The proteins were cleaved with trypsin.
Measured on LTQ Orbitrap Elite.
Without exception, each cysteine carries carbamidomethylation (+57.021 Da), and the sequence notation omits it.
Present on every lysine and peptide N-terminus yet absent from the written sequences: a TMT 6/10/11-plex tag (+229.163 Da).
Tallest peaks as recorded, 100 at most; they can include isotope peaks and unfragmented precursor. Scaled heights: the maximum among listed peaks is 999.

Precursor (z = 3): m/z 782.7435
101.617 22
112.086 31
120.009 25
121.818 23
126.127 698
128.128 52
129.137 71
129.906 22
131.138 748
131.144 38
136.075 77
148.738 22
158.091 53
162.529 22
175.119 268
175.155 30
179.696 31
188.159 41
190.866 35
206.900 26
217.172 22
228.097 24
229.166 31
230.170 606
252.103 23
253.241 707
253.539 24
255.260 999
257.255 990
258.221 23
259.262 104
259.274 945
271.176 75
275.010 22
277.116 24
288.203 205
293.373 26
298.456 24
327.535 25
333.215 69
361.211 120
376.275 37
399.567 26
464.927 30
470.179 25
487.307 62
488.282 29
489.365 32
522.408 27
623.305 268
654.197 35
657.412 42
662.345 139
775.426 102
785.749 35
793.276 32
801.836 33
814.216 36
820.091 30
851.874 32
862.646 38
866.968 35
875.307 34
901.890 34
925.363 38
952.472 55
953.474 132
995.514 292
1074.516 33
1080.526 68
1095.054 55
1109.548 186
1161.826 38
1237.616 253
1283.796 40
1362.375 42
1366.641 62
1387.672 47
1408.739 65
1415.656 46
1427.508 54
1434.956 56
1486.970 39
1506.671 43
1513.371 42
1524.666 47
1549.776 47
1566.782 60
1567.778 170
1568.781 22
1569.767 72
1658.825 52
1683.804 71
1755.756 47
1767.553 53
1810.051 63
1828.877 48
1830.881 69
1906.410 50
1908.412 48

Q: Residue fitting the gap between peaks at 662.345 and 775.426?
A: The gap comes to 113.081. The residue that fits is leucine or isoleucine (L/I), residue mass 113.084.

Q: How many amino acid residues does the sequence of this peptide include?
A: Residues: 16.

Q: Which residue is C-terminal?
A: Arginine, i.e. R.

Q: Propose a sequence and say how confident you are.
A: MFDKEQNGYISSAELR (99%)

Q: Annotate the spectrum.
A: 112.086 = immonium R-NH3, 126.127 = reporter, 128.128 = reporter, 129.137 = reporter, 131.138 = reporter, 131.144 = reporter, 136.075 = immonium Y, 158.091 = y1-NH3, 175.119 = y1, 230.170 = tag ion, 271.176 = y2-NH3, 288.203 = y2, 333.215 = a1, 361.211 = b1, 488.282 = y4, 623.305 = b3, 662.345 = y6, 775.426 = y7, 995.514 = y9, 1109.548 = y10, 1237.616 = y11, 1408.739 = b8

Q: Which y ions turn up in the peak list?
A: y1, y2, y4, y6, y7, y9, y10 and y11.

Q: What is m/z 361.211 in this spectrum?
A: m/z: 361.211 | Ion: b1 | Description: the first residue (M), charge 1+

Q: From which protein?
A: Sulfhydryl light chain (MGAL_10B060016, A0A8B6FY03), residues 92 to 107.

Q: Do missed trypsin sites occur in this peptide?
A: No cut occurred after K4, so the count is 1.